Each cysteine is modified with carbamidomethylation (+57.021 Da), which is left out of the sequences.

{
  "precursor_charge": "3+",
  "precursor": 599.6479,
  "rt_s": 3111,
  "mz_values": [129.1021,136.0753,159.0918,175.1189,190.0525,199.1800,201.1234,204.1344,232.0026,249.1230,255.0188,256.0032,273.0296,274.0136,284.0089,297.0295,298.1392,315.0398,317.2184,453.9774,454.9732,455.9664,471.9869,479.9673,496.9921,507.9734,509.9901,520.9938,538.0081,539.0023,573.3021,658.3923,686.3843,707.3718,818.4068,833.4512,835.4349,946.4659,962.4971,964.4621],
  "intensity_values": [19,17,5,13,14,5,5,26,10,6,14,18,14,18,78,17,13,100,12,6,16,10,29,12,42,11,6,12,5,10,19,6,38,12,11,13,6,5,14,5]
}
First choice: DSRLTIFEQENFLGK
Confidence: firm, 99%
Formula: C80H125N21O26
Explained intensity: 26%
Backbone bonds with an ion: 7 of 14
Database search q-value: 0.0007
Taxon: Homo sapiens
Precursor neutral mass: 1795.922 Da
Stretches of unproven order: D1-T5, E10-F12, G14-K15
Ion assignments:
204.1344  y2
317.2184  y3
707.3718  y6
835.4349  y7
573.3021  b5
686.3843  b6
833.4512  b7
962.4971  b8
129.1021  y1-H2O
818.4068  y7-NH3
946.4659  y8-H2O
658.3923  a6

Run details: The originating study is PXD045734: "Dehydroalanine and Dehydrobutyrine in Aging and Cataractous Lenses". The biological source of the sample is Homo sapiens. Recorded for this sample: material: lens fiber cells; extract: urea-insoluble fraction; lens region: cortex. Peptides were generated by digestion with trypsin. These are HCD spectra acquired on Q Exactive.